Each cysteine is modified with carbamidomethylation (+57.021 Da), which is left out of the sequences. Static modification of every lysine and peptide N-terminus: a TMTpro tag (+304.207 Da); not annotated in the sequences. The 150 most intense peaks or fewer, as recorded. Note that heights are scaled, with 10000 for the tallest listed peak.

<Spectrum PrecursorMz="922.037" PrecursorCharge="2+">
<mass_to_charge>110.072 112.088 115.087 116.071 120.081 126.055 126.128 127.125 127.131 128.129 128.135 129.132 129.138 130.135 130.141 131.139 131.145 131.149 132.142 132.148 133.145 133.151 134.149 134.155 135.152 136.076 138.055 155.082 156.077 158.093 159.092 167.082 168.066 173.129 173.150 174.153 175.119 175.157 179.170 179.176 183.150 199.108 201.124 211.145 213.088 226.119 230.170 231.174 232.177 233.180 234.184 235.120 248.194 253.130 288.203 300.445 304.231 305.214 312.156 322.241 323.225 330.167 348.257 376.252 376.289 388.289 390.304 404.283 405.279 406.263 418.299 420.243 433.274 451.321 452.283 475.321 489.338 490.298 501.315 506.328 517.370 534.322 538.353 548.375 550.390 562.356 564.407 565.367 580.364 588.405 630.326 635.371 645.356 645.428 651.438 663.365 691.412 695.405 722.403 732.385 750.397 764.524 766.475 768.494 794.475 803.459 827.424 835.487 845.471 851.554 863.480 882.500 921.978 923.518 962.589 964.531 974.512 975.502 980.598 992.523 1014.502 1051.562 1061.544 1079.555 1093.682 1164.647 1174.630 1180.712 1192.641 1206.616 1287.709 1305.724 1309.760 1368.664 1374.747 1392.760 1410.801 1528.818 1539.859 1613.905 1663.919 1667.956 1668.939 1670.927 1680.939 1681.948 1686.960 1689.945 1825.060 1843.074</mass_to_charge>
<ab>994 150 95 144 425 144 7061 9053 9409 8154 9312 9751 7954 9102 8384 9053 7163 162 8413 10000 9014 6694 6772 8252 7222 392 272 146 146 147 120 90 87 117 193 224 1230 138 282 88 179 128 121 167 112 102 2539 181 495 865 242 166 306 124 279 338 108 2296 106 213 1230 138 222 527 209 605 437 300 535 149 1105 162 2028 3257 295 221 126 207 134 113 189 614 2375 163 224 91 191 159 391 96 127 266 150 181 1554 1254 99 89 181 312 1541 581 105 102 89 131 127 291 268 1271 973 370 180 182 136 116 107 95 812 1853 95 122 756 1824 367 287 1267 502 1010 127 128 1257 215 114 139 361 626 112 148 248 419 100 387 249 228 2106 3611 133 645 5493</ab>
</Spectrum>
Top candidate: QTESLESLLSK
Match probability: 99%
Chemical formula: C68[13C]14H141N15[15N]4O27; Monoisotopic mass: 1842.0595 Da; Intensity explained: 86%; Cleavages seen: 10 of 10; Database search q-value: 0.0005; Protein match: Cytoskeleton-associated protein 4 (CKAP4, Q07065); Precursor neutral mass: 1842.059 Da; Order not fixed by the main ion series: none
Fragment ions: [(126.128, "tag reporter"), (127.125, "tag reporter"), (127.131, "tag reporter"), (128.129, "tag reporter"), (128.135, "tag reporter"), (129.132, "tag reporter"), (129.138, "tag reporter"), (130.135, "tag reporter"), (130.141, "tag reporter"), (131.139, "tag reporter"), (131.145, "tag reporter"), (131.149, "tag reporter"), (132.142, "tag reporter"), (132.148, "tag reporter"), (133.145, "tag reporter"), (133.151, "tag reporter"), (134.149, "tag reporter"), (134.155, "tag reporter"), (135.152, "tag reporter"), (173.129, "internal SL-CO"), (201.124, "internal SL"), (305.214, "cleaved tag"), (312.156, "internal ESL-H2O"), (330.167, "internal ESL"), (405.279, "a1"), (433.274, "b1"), (451.321, "y1"), (506.328, "a2"), (534.322, "b2"), (538.353, "y2"), (635.371, "a3"), (645.356, "b3-H2O"), (651.438, "y3"), (663.365, "b3"), (722.403, "a4"), (732.385, "b4-H2O"), (750.397, "b4"), (764.524, "y4"), (835.487, "a5"), (845.471, "b5-H2O"), (851.554, "y5"), (863.480, "b5"), (962.589, "y6-H2O"), (964.531, "a6"), (974.512, "b6-H2O"), (975.502, "b6-NH3"), (980.598, "y6"), (992.523, "b6"), (1051.562, "a7"), (1061.544, "b7-H2O"), (1079.555, "b7"), (1093.682, "y7"), (1164.647, "a8"), (1174.630, "b8-H2O"), (1180.712, "y8"), (1192.641, "b8"), (1287.709, "b9-H2O"), (1305.724, "b9"), (1309.760, "y9"), (1374.747, "b10-H2O"), (1392.760, "b10"), (1410.801, "y10"), (1843.074, "prec")]

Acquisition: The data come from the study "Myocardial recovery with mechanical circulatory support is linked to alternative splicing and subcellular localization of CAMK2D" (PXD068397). The sample derives from Homo sapiens. Digestion protease: trypsin. MS used: Q Exactive HF-X. Fragment peaks have been charge-reduced to 1+ wherever their charge could be determined.